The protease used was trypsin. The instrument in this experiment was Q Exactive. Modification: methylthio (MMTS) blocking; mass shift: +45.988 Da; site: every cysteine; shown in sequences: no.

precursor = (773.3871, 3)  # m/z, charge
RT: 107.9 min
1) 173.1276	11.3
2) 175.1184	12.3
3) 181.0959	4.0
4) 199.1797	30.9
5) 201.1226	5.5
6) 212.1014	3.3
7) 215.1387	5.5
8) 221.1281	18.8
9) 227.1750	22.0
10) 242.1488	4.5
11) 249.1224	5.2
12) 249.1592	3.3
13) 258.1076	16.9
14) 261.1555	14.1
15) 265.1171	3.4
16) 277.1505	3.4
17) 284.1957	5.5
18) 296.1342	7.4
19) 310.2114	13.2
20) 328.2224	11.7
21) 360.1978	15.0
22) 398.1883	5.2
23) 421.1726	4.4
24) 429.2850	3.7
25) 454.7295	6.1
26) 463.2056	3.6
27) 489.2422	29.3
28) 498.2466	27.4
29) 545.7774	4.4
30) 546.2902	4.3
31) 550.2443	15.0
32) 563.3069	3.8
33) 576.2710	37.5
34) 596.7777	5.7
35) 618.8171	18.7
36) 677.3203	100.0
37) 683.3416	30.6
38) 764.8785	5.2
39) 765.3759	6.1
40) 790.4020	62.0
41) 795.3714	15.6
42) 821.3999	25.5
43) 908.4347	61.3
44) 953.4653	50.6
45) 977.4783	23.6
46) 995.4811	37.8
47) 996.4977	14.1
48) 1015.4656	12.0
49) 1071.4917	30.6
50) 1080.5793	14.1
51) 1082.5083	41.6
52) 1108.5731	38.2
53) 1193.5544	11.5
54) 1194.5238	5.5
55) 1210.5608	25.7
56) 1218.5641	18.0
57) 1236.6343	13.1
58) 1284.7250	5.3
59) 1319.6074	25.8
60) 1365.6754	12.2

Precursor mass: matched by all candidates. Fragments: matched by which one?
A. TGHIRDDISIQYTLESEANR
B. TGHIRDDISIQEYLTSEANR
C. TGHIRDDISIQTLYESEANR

B. Matched ions (b and y): 15 for A, 22 for B and 15 for C.

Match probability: 0.99
Fragment ions: 173.13 [int IS-CO] | 175.12 [y1+] | 201.12 [int IS] | 215.14 [int LT] | 242.15 [int IQ] | 258.11 [int QE] | 296.13 [b3+] | 360.20 [y3+] | 398.19 [b7++] | 421.17 [int QEY] | 454.73 [b8++] | 489.24 [y4+] | 498.25 [b9++] | 545.78 [b10-H2O++] | 576.27 [y5+] | 596.78 [y10-H2O++] | 618.82 [b11++] | 677.32 [y6+] | 683.34 [b12++] | 764.88 [b13++] | 765.38 [b13++ isotope] | 790.40 [y7+] | 795.37 [b7+] | 821.40 [b14++] | 953.47 [y8+] | 977.48 [b9-H2O+] | 995.48 [b9+] | 1080.58 [a10+] | 1082.51 [y9+] | 1108.57 [b10+] | 1193.55 [y10-NH3+] | 1210.56 [y10+] | 1236.63 [b11+] | 1365.68 [b12+]